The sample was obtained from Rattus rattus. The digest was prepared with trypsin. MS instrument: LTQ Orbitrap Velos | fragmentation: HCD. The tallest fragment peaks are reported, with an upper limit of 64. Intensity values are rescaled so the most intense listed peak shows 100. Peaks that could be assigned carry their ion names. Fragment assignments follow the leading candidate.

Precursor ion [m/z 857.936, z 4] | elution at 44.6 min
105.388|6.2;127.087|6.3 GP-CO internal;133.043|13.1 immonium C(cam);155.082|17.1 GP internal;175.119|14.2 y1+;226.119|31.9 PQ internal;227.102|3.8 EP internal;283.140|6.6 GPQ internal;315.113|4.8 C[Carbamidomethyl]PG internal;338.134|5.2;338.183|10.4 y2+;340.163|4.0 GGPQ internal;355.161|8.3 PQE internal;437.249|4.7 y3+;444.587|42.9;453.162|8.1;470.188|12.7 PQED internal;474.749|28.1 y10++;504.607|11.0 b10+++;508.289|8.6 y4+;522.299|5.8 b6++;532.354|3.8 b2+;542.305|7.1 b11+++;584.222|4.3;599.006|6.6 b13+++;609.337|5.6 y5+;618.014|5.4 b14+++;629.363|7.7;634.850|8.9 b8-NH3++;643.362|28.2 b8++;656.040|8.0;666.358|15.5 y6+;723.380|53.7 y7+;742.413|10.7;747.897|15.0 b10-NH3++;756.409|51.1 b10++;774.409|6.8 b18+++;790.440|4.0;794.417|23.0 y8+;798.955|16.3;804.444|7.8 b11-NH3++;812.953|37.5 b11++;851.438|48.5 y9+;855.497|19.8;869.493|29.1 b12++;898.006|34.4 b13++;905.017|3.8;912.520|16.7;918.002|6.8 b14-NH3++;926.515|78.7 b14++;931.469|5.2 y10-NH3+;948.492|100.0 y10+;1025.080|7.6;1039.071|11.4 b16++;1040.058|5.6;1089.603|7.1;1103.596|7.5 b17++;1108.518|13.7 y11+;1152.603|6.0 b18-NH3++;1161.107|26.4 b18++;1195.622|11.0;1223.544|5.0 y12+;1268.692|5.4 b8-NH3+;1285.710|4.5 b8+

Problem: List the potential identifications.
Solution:
1. [iTRAQ8plex]-ARPREELEPELLGGPQEDC[Carbamidomethyl]PGAGGTAVYR | very high

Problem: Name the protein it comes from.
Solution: Low-density lipoprotein receptor-related protein 11 (Lrp11, F1M753, Rattus norvegicus), residues 55 to 83.

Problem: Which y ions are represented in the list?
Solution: y1, y2, y3, y4, y5, y6, y7, y8, y9, y10, y11 and y12.

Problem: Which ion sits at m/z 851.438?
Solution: m/z 851.438: y9+, the last 9 residues (GAGGTAVYR), charge 1+.